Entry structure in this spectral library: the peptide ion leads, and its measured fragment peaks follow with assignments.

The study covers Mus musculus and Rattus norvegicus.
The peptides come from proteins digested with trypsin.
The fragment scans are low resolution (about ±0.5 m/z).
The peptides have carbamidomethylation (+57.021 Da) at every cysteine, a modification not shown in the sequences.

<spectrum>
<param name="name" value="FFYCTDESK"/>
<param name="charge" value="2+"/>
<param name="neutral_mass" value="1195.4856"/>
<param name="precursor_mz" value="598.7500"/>
<mass_to_charge>234.16 249.11 267.10 277.05 295.08 323.96 339.20 345.15 363.23 413.20 435.03 442.42 451.59 458.18 460.28 471.28 475.27 478.23 482.34 486.02 499.32 525.26 527.15 543.55 544.34 549.52 551.27 556.35 558.48 561.20 565.86 570.27 571.65 572.29 573.40 623.60 628.26 660.40 661.37 668.32 679.38 686.40 719.39 721.20 722.14 725.32 726.57 739.25 751.56 761.44 762.78 793.48 799.56 816.32 834.31 869.56 884.37 902.32 903.29 919.47 920.53 955.52 963.41 1049.47</mass_to_charge>
<ab>4 1 36 2 21 2 2 2 2 4 2 2 6 5 3 2 2 3 1 2 2 3 2 2 2 1 2 1 6 2 1 2 2 1 2 1 1 2 2 1 3 1 2 4 2 2 2 33 2 2 2 2 1 2 2 2 3 100 3 5 3 1 2 5</ab>
<ion>"y2" "" "a2" "b2-H2O" "b2" "" "" "y3-H2O" "" "" "" "" "y7^2+" "b3" "y4-H2O" "" "" "y4" "" "" "" "y8^2+" "" "" "" "" "" "" "" "" "" "" "" "" "" "" "" "" "" "" "" "" "" "y6-H2O" "" "" "" "y6" "" "" "" "" "" "" "" "" "y7-H2O" "y7" "y7 isotope" "" "" "" "" "y8"</ion>
</spectrum>
Match confidence: 0.99

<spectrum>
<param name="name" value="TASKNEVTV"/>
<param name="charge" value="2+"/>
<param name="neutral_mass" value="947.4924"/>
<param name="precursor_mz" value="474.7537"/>
<mass_to_charge>145.02 173.04 201.05 219.07 274.02 318.22 336.19 337.26 342.90 351.76 365.70 366.81 375.30 379.86 384.56 385.23 387.87 388.87 393.36 398.45 402.18 407.27 408.37 411.43 416.19 417.48 429.38 433.41 434.32 438.48 439.42 442.94 443.93 447.87 486.44 489.30 502.27 519.90 521.03 551.60 552.32 558.38 560.26 565.52 578.04 590.31 631.22 641.32 659.40 674.29 675.40 689.42 712.38 713.36 714.35 721.34 730.38 731.53 732.35 758.37 776.40 813.46 831.38 834.34</mass_to_charge>
<ab>7 24 8 45 6 3 10 6 3 3 4 2 3 3 2 2 3 2 8 10 14 31 3 2 32 3 3 14 17 4 6 3 6 6 3 3 2 21 3 2 2 3 2 2 4 2 11 5 9 15 6 5 18 3 4 3 100 2 5 11 76 14 31 3</ab>
<ion>"a2" "b2" "y2-H2O" "y2" "" "y3" "y6-H2O^2+" "" "" "" "" "" "" "" "" "" "" "" "" "" "" "" "" "" "b8^2+" "" "" "" "" "" "" "" "" "" "" "" "b5" "" "" "" "" "" "" "" "" "" "b6" "" "" "" "" "y6" "b7-H2O" "" "" "" "b7" "b7 isotope" "" "y7-H2O" "y7" "b8-H2O" "b8" ""</ion>
</spectrum>
Match confidence: 0.99

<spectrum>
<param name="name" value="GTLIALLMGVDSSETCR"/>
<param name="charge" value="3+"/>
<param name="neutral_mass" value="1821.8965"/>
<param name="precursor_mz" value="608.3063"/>
<mass_to_charge>254.17 272.14 335.16 357.29 385.30 401.31 418.92 428.10 436.19 438.34 456.35 467.51 487.96 497.00 505.78 516.25 541.41 549.57 551.34 552.39 553.25 562.34 565.24 569.36 570.40 571.39 572.26 618.82 627.74 628.38 652.29 653.25 654.65 664.52 675.50 682.45 683.58 684.57 694.56 700.46 702.00 703.27 710.97 719.84 720.46 739.29 767.68 776.39 795.50 801.44 813.55 814.61 818.28 819.28 824.02 833.29 834.46 836.45 852.50 854.35 855.37 934.67 969.58 1010.51</mass_to_charge>
<ab>18 10 9 9 15 6 11 9 35 12 19 6 7 15 33 12 9 9 49 10 10 18 44 100 7 60 8 19 77 21 32 6 7 19 11 38 8 26 9 11 9 8 32 29 8 21 27 10 15 6 43 12 6 6 9 11 9 15 13 48 6 7 17 13</ab>
<ion>"b3-H2O" "b3" "y2" "a4" "b4" "" "" "" "y3" "b5-H2O" "b5" "" "" "" "y9^2+" "" "a6" "" "b6-H2O" "b6-H2O isotope" "" "y10-H2O^2+" "y4" "b6" "b6 isotope" "y10^2+" "" "" "y11^2+" "" "y5" "y5 isotope" "" "b7-H2O" "y12-H2O^2+" "b7" "b7 isotope" "y12^2+" "b14^2+" "" "" "" "" "y13^2+" "" "y6" "" "y14^2+" "b8-H2O" "" "b8" "b8 isotope" "" "" "y15-H2O^2+" "" "" "" "b9-H2O" "y7" "y7 isotope" "" "b10" "y9"</ion>
</spectrum>
Match confidence: 0.99

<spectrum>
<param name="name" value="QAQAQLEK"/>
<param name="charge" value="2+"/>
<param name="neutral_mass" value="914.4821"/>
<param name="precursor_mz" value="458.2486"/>
<mass_to_charge>147.05 154.12 175.05 182.05 183.01 197.11 200.14 240.14 242.11 258.10 272.13 276.16 283.14 310.19 311.14 342.24 349.56 358.60 371.31 381.21 382.17 386.28 389.24 398.29 399.29 401.57 404.51 410.50 413.50 414.26 417.43 422.15 423.31 424.29 428.27 431.89 481.30 482.41 493.30 499.33 500.29 509.23 510.28 517.33 551.51 553.31 557.42 570.38 587.36 588.37 594.21 606.49 615.41 622.26 623.34 638.26 656.77 658.32 673.39 699.38 716.42 751.36 752.39 769.45</mass_to_charge>
<ab>21 8 15 16 10 9 7 10 8 27 9 26 8 13 89 8 11 9 8 10 34 10 78 9 8 14 9 10 8 10 7 13 16 12 14 10 11 8 14 11 13 45 24 61 14 10 11 8 8 100 9 18 15 43 27 9 11 10 23 18 52 55 20 12</ab>
<ion>"y1" "" "" "b2-H2O" "" "" "b2" "" "" "" "" "y2" "" "b3-H2O" "b3-NH3" "" "" "" "" "b4-H2O" "b4-NH3" "" "y3" "" "" "" "" "" "" "" "" "" "" "" "" "" "" "" "" "" "y4-NH3" "b5-H2O" "" "y4" "" "" "" "y5-H2O" "" "y5" "" "" "" "b6-H2O" "" "" "" "" "" "y6-NH3" "y6" "b7-H2O" "" "b7 or y7-H2O"</ion>
</spectrum>
Match confidence: 0.99